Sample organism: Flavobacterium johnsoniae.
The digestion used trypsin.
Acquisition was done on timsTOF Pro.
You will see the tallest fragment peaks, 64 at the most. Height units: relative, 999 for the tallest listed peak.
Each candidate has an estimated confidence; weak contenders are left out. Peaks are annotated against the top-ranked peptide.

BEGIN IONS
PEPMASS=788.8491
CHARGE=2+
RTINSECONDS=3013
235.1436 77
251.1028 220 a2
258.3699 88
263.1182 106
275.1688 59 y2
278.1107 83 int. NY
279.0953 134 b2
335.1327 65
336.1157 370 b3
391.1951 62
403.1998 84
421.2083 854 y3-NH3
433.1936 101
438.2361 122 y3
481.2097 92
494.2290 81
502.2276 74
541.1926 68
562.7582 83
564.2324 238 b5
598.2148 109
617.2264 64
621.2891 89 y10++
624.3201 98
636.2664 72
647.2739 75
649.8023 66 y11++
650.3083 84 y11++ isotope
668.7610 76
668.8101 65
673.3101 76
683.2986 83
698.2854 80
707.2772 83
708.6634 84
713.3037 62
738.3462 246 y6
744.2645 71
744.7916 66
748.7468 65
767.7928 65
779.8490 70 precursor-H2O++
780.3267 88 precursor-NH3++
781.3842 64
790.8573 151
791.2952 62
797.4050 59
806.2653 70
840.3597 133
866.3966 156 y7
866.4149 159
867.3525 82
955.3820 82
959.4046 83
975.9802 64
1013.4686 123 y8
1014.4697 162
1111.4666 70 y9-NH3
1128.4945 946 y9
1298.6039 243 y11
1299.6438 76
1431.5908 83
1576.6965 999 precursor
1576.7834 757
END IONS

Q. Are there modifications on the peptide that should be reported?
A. None.

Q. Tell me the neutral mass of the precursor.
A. 1575.684 Da, which is the difference m/z − 1.00728 multiplied by 2.

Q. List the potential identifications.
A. YDGIDFQDANYQK [0.99]